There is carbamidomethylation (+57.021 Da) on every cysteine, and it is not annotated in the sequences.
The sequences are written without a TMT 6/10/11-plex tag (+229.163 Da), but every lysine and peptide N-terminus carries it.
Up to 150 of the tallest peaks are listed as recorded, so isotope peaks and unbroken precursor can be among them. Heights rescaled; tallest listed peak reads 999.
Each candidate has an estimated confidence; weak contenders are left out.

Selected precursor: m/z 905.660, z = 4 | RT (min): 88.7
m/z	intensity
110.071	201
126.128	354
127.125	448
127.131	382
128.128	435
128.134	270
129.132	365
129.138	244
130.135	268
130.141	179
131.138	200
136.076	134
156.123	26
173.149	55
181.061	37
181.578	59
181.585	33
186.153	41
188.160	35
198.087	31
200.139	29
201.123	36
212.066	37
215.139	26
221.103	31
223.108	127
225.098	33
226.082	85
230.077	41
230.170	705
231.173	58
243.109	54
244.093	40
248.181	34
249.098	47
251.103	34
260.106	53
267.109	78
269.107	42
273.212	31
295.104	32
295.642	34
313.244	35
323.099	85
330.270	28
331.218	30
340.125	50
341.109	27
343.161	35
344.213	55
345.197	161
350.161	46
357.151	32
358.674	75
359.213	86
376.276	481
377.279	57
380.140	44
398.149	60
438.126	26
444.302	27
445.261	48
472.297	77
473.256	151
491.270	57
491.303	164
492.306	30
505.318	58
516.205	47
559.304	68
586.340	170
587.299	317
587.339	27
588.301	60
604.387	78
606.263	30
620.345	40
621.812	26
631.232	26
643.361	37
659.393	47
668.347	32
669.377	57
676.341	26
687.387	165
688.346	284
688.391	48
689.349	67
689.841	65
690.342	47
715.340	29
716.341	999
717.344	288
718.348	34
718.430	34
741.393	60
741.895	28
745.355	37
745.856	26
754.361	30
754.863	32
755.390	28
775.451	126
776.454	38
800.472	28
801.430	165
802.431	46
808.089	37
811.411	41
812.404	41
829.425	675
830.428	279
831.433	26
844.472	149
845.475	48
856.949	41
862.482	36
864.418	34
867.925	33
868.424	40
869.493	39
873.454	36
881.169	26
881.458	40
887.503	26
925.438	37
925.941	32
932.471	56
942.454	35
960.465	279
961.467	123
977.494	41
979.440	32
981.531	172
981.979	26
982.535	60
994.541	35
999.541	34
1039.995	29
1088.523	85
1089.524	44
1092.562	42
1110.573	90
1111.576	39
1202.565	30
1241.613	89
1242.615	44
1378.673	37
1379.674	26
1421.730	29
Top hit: DQNELMQNNQDLDNIEHMEHS(ph)GNIDK (very strong)
Modified residues: phosphorylation on S21
Elemental formula: C139[13C]8H234N41[15N]2O57PS2
Monoisotopic mass: 3618.6122 Da
Explained intensity: 78%
Source protein: Serine/threonine protein kinase, putative (PF3D7_1145200, Q8IHR5)
Protein positions: 533-558
Taxon: Plasmodium falciparum
Neutral mass: 3618.611 Da
Order taken from the database: N9-H20
Peak labels: 110.071 -> immonium H, 126.128 -> tag reporter, 127.125 -> tag reporter, 127.131 -> tag reporter, 128.128 -> tag reporter, 128.134 -> tag reporter, 129.132 -> tag reporter, 129.138 -> tag reporter, 130.135 -> tag reporter, 130.141 -> tag reporter, 131.138 -> tag reporter, 226.082 -> int(NE-H2O), 230.077 -> int(DN), 230.170 -> intact tag, 231.173 -> intact tag+i, 243.109 -> int(QN), 244.093 -> int(NE), 249.098 -> int(EH-H2O), 260.106 -> int(MQ), 267.109 -> int(EH), 269.107 -> int(HM), 343.161 -> int(LDN), 345.197 -> b_1, 357.151 -> int(QNN), 376.276 -> y_1, 377.279 -> y_1+i, 380.140 -> int(EHM-H2O), 398.149 -> int(EHM), 445.261 -> a_2, 473.256 -> b_2, 491.270 -> y_7-H3PO4²⁺, 491.303 -> y_2, 492.306 -> y_2+i, 559.304 -> a_3, 587.299 -> b_3, 588.301 -> b_3+i, 604.387 -> y_3, 688.346 -> a_4, 689.349 -> a_4+i, 689.841 -> y_10-H3PO4²⁺, 690.342 -> y_10-H3PO4²⁺+i, 716.341 -> b_4, 717.344 -> b_4+i, 718.348 -> b_4+2i, 718.430 -> y_4, 754.361 -> y_11-H3PO4²⁺, 754.863 -> y_11-H3PO4²⁺+i, 775.451 -> y_5, 776.454 -> y_5+i, 801.430 -> a_5, 802.431 -> a_5+i, 811.411 -> b_5-H2O, 812.404 -> b_5-NH3, 829.425 -> b_5, 830.428 -> b_5+i, 831.433 -> b_5+2i, 844.472 -> y_6-H3PO4, 845.475 -> y_6-H3PO4+i, 867.925 -> y_13-H3PO4²⁺, 868.424 -> y_13-H3PO4²⁺+i, 881.169 -> precursor-H3PO4⁴⁺, 932.471 -> a_6, 942.454 -> y_6, 960.465 -> b_6, 961.467 -> b_6+i, 981.531 -> y_7-H3PO4, 981.979 -> y_15-H3PO4²⁺, 982.535 -> y_7-H3PO4+i, 1088.523 -> b_7, 1089.524 -> b_7+i, 1110.573 -> y_8-H3PO4, 1111.576 -> y_8-H3PO4+i, 1202.565 -> b_8, 1241.613 -> y_9-H3PO4, 1242.615 -> y_9-H3PO4+i, 1378.673 -> y_10-H3PO4, 1379.674 -> y_10-H3PO4+i

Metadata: The sample was taken from Plasmodium falciparum 3D7. Sample conditions: strain: 3D7 DiCre PP7-HA:loxP; material: schizonts (saponin-lysed parasite pellet); medium: RPMI 1640 with Albumax II in human erythrocytes; extract: SMOAC phosphopeptide enrichment, basic reversed-phase fractionation; tmt channels: vehicle (DMSO) vs rapamycin-induced PP7 disruption, 5 each; fraction: fraction 4. Digestion of the proteins employed trypsin. Instrument: Orbitrap Eclipse; fragmentation: HCD.